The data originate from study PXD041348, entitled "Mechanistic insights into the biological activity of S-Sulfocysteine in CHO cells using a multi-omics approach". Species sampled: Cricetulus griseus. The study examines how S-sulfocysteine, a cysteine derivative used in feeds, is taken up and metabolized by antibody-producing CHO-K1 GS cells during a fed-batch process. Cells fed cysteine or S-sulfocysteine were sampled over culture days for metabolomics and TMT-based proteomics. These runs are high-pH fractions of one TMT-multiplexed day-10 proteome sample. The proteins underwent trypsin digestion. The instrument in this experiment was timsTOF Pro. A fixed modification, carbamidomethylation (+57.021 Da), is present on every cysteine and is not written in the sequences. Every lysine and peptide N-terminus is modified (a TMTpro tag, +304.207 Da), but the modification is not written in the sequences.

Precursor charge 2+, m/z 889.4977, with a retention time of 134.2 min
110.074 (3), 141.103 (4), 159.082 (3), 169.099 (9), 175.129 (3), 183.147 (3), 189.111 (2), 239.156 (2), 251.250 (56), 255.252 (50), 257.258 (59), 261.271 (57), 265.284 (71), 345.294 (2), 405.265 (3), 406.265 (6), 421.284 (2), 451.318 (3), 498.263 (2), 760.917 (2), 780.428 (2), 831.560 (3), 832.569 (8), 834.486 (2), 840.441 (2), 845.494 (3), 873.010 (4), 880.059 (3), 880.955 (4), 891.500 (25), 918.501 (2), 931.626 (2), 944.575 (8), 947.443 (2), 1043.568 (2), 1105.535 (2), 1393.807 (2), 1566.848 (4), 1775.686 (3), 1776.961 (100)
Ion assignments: 406.265 [b1], 451.318 [y1], 918.501 [b6], 1105.535 [y6]
Peptide candidates:
- TPAVMNFMMK, 0.90
Modified residues: only the fixed ones | Elemental formula: C67[13C]14H134N14[15N]4O19S3 | Monoisotopic mass: 1776.9586 Da | Mass error: +12.5 ppm | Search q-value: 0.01 | Stretches of unproven order: P2-V4, M5-N6, F7-M9